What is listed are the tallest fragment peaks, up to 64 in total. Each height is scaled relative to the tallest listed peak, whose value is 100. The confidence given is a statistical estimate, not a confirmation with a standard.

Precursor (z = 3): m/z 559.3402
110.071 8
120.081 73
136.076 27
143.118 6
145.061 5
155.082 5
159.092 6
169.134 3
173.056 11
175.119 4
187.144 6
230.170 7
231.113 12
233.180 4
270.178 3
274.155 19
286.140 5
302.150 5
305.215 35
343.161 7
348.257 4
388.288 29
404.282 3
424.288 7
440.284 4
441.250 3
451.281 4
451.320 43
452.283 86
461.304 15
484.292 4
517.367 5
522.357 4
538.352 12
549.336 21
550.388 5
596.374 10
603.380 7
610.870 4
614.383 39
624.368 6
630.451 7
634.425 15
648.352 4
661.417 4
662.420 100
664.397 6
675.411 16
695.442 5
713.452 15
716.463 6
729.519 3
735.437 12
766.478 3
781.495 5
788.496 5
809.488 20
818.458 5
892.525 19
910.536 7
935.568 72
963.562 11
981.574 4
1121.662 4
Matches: no peptide assigned
Neutral mass: 1674.999 Da

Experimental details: Sample species: Rattus norvegicus. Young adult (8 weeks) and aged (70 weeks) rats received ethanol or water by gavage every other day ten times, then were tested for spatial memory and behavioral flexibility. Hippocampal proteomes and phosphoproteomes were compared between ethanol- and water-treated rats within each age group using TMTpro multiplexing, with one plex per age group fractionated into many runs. Recorded for this sample: material: hippocampus; time: young adult (8 weeks old at start); tmt mix: ethanol gavage and water gavage rats; fraction: 7. The enzyme used for digestion was trypsin. Recorded on Q Exactive HF.